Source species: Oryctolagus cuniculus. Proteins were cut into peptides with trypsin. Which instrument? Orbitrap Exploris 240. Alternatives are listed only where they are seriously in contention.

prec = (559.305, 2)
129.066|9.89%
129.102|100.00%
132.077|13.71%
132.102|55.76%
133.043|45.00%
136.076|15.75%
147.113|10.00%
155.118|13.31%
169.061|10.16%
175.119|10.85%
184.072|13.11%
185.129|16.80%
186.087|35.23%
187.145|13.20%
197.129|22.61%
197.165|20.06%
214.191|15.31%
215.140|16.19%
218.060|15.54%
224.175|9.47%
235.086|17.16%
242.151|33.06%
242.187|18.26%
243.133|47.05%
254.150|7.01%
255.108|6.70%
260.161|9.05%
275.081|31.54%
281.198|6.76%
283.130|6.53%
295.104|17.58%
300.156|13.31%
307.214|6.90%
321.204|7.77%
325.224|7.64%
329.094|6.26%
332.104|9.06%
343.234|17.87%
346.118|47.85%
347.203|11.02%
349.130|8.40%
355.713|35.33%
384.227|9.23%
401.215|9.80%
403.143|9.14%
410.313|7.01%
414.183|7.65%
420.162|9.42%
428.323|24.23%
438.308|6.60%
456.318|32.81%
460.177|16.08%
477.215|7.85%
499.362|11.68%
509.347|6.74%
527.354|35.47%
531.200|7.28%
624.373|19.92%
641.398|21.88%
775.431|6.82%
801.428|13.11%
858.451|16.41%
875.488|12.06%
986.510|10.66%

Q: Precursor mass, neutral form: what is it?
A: The value is 1116.595 Da, the product of (m/z − 1.00728) and 2.

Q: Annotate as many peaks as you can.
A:
132.10,y1
260.16,y2
477.22,y4
242.19,b2
343.23,b3
456.32,b4
527.35,b5
641.40,b6
321.20,b6^2
801.43,b7
401.22,b7^2
858.45,b8
986.51,b9
242.15,y2-H2O
243.13,y2-NH3
300.16,y3-NH3
224.18,b2-H2O
325.22,b3-H2O
438.31,b4-H2O
509.35,b5-H2O
624.37,b6-NH3
214.19,a2
428.32,a4
499.36,a5
332.10,internal-NC[Carbamidomethyl]G
346.12,internal-ANC[Carbamidomethyl]
403.14,internal-ANC[Carbamidomethyl]G
133.04,Imm-C(cam)

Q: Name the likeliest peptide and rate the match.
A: KITIANC[Carbamidomethyl]GQL
Match probability: 99%

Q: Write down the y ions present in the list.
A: y1, y2 and y4.

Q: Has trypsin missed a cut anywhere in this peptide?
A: Cleavage was missed after K1, for a total of 1.